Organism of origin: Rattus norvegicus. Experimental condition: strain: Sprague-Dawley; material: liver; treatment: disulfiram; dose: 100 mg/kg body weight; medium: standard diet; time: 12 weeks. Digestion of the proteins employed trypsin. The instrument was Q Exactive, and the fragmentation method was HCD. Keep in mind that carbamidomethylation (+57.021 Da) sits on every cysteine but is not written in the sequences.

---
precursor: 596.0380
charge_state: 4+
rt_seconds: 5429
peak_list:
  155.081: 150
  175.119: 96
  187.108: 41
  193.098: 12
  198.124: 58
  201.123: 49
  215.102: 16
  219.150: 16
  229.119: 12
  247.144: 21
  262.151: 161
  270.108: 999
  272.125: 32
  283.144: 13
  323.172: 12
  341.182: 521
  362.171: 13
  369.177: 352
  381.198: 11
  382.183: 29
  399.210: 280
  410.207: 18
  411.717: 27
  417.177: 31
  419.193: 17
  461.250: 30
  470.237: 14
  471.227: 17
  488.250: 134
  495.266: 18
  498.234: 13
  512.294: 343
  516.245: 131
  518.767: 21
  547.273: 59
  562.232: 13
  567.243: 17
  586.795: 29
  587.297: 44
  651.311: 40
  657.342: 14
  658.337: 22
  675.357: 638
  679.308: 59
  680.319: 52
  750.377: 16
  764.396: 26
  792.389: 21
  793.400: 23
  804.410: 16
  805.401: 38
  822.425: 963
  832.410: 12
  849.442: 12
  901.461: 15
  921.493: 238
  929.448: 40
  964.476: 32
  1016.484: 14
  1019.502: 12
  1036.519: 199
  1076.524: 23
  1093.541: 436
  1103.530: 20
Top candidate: DLDHGVLVVGYGYEGTDSNKDK (possible, 60%) or something else (possible, 40%)
Fragment ions:
1019.50: y19^2+
229.12: b2
750.38: b7
849.44: b8
187.11: y3-NH3^2+
201.12: a2